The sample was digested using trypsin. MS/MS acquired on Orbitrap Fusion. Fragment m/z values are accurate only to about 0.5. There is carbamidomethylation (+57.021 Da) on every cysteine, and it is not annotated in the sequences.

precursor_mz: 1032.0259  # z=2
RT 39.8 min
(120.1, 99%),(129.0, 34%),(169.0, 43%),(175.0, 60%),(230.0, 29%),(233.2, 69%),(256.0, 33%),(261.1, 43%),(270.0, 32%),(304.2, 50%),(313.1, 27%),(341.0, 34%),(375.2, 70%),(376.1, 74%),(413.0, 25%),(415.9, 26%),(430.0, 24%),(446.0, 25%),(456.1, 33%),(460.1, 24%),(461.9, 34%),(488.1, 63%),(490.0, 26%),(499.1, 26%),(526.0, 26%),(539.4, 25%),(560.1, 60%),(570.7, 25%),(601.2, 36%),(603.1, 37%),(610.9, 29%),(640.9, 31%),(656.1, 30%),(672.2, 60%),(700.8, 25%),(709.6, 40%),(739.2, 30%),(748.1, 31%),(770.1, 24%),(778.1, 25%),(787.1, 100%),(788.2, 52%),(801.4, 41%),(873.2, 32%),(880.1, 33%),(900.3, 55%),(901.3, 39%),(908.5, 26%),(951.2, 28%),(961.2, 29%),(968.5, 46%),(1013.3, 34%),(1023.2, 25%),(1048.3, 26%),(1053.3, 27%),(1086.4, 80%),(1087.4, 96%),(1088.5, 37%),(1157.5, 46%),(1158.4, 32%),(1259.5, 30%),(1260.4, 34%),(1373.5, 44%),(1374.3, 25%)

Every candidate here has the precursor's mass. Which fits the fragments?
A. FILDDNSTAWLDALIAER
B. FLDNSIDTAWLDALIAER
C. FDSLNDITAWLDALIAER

B, which is FLDNSIDTAWLDALIAER. b and y ions matched: 12 for A, 14 for B and 12 for C.

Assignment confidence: 0.99
Fragment ions: 175.0 [y1], 233.2 [a2], 261.1 [b2], 375.2 [y3], 376.1 [b3], 488.1 [y4], 490.0 [b4], 560.1 [b5-NH3], 601.2 [y5], 672.2 [y6], 900.3 [y8], 901.3 [y8 iso1], 1023.2 [parent-H2O(2+)], 1086.4 [y9], 1157.5 [y10], 1158.4 [y10 iso1], 1373.5 [y12]